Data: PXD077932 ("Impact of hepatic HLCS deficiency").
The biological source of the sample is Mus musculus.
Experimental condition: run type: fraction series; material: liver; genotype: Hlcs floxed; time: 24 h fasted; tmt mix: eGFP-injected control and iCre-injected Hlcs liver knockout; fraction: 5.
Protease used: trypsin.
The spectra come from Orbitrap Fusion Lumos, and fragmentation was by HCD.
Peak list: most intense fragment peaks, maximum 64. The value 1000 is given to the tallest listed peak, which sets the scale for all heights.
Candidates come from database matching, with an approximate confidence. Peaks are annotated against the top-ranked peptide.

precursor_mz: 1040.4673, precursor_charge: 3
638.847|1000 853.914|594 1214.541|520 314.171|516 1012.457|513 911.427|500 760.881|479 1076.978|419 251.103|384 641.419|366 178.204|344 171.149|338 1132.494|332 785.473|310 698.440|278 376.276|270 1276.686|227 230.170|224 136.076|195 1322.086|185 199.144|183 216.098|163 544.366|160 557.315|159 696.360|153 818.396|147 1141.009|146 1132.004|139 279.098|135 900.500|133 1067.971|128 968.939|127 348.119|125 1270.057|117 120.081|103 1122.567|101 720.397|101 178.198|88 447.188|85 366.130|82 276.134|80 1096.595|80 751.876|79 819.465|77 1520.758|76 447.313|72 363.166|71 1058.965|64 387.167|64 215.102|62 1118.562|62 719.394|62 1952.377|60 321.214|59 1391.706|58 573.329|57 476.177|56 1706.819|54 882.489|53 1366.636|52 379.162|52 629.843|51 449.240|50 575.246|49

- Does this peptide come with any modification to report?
  Yes. Modification(s): a TMT 6/10/11-plex tag on K26.

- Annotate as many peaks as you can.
  - 376.276: y1
- 447.313: y2
- 544.366: y3
- 641.419: y4
- 321.214: y4 2+
- 698.440: y5
- 785.473: y6
- 900.500: y7
- 557.315: y9 2+
- 1276.686: y10
- 638.847: y10 2+
- 1391.706: y11
- 696.360: y11 2+
- 1520.758: y12
- 760.881: y12 2+
- 818.396: y13 2+
- 1706.819: y14
- 853.914: y14 2+
- 911.427: y15 2+
- 968.939: y16 2+
- 1012.457: y17 2+
- 1076.978: y18 2+
- 1141.009: y19 2+
- 1214.541: y20 2+
- 1322.086: y22 2+
- 199.144: b2
- 314.171: b3
- 882.489: y7-H2O
- 1096.595: y9-NH3
- 629.843: y10-H2O 2+
- 751.876: y12-H2O 2+
- 1067.971: y18-H2O 2+
- 1132.004: y19-H2O 2+
- 1132.494: y19-NH3 2+
- 1270.057: y21-NH3 2+
- 171.149: a2
- 215.102: int. VD
- 216.098: int. SQ
- 251.103: int. YS
- 276.134: int. QF
- 279.098: int. DY
- 348.119: int. DYS-H2O
- 363.166: int. SQF
- 366.130: int. DYS
- 379.162: int. YSQ
- 120.081: immonium F
- 136.076: immonium Y
- 230.170: tag ion

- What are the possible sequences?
  VVDYSQFQESDDADEDYGRDSGPPAK[TMT6plex] (confidence 99%)

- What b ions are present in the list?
  b2 and b3.